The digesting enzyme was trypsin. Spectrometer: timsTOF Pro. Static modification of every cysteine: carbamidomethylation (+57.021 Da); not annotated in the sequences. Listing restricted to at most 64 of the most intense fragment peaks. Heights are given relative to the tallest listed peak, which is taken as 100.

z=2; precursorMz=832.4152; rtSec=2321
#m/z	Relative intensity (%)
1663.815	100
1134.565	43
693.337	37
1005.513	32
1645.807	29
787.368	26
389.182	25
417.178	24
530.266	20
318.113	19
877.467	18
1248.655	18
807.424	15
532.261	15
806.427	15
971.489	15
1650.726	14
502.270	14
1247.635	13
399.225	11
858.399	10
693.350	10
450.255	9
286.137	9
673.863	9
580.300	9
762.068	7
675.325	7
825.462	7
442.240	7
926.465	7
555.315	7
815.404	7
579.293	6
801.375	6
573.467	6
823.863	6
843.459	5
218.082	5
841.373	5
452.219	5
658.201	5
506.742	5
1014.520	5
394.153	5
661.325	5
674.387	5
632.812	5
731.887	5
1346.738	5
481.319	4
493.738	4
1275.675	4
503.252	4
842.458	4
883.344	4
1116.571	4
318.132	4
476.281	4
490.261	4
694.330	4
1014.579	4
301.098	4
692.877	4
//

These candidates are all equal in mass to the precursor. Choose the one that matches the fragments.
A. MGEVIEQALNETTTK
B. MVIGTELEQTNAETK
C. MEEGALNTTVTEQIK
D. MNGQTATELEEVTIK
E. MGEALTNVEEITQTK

A, that is, MGEVIEQALNETTTK. The number of matched b and y ions is 16 for A, 1 for B, 0 for C, 0 for D and 4 for E.

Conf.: 99%
Identified fragments: [(318.113, "b3"), (399.225, "int GEVI"), (417.178, "b4"), (450.255, "y4"), (502.270, "a5"), (530.266, "b5"), (579.293, "y5"), (673.863, "y12^2"), (675.325, "y6-18"), (693.337, "y6"), (787.368, "b7"), (806.427, "y7"), (807.424, "y7 M+1"), (841.373, "b8-17"), (858.399, "b8"), (877.467, "y8"), (971.489, "b9"), (1005.513, "y9"), (1116.571, "y10-18"), (1134.565, "y10"), (1247.635, "y11"), (1346.738, "y12"), (1663.815, "p")]